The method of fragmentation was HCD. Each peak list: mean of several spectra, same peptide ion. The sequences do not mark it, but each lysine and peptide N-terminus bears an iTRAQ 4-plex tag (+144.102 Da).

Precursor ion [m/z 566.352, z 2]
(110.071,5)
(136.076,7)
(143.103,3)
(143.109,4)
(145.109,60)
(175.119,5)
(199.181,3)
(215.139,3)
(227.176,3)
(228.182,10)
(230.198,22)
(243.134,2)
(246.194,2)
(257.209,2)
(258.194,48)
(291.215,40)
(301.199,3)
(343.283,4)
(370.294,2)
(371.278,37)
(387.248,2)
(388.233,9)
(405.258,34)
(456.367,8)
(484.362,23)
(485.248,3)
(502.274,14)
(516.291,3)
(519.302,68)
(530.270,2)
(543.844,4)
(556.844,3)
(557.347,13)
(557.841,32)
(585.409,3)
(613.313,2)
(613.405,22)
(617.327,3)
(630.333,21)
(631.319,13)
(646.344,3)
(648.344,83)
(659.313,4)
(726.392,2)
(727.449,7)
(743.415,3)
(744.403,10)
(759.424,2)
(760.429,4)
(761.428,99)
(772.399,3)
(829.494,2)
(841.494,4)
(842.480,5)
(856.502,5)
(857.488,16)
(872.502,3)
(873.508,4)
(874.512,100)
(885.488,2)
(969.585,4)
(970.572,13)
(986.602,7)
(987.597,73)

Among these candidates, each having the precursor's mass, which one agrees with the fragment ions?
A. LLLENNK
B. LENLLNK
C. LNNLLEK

Answer: A

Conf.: very strong
Peak annotations: 145.109 = intact tag, 199.181 = int LL-CO, 215.139 = int LE-CO, 227.176 = int LL, 230.198 = a1, 243.134 = int LE, 258.194 = b1, 291.215 = y1, 343.283 = a2, 371.278 = b2, 387.248 = y2-H2O, 388.233 = y2-NH3, 405.258 = y2, 456.367 = a3, 484.362 = b3, 502.274 = y3-NH3, 519.302 = y3, 557.347 = precursor-H2O++, 557.841 = precursor-NH3++, 585.409 = a4, 613.405 = b4, 630.333 = y4-H2O, 631.319 = y4-NH3, 648.344 = y4, 727.449 = b5, 743.415 = y5-H2O, 744.403 = y5-NH3, 761.428 = y5, 841.494 = b6, 856.502 = y6-H2O, 857.488 = y6-NH3, 874.512 = y6